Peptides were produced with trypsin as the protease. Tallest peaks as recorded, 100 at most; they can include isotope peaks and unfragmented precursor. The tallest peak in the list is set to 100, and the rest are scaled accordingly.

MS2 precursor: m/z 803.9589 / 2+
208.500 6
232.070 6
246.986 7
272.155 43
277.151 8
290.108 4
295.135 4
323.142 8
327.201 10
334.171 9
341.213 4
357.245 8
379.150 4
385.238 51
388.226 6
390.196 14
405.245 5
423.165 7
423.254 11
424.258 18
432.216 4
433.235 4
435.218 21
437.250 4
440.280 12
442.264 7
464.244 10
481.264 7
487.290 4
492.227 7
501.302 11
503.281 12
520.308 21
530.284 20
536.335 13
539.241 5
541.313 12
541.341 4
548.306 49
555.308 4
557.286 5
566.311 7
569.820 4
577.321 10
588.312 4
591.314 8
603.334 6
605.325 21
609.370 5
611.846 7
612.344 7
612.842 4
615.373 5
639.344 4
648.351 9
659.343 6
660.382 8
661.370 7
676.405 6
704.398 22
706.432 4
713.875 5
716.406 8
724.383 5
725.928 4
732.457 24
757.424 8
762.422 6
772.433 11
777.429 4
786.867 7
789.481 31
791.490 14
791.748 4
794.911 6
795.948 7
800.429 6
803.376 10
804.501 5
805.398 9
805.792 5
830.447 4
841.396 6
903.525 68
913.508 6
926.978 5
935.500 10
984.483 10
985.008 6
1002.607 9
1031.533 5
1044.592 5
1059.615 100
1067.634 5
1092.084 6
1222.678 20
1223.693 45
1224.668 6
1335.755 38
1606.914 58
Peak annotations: 423.254 y3 +YLK, 536.335 y4 +I, 732.457 y6 +PV, 789.481 y7 +G, 903.525 y8 +N, 1002.607 y9 +V, 1059.615 y10 +G, 1222.678 y11 +Y, 611.846 y11(2+), 1335.755 y12 +I, 272.155 b3 +TGI, 385.238 b4 +I, 548.306 b5 +Y, 605.325 b6 +G, 704.398 b7 +V, 405.245 y3-18, 603.334 y11-17(2+), 716.406 y13-17(2+), 530.284 b5-18, 800.429 b8-18, 357.245 a4, 520.308 a5, 1606.914 prec, 277.151 internal IY, 334.171 internal IYG, 612.344 y11(2+) M+1, 612.842 y11(2+) M+2
ID: TGIIYGVNGPVIYLK (confidence 99%)
Elemental formula: C77H123N17O20 | Precursor error: -6.1 ppm | Share of listed intensity explained: 55% | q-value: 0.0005 | Order taken from the database: T1-I3, P10-V11, Y13-K15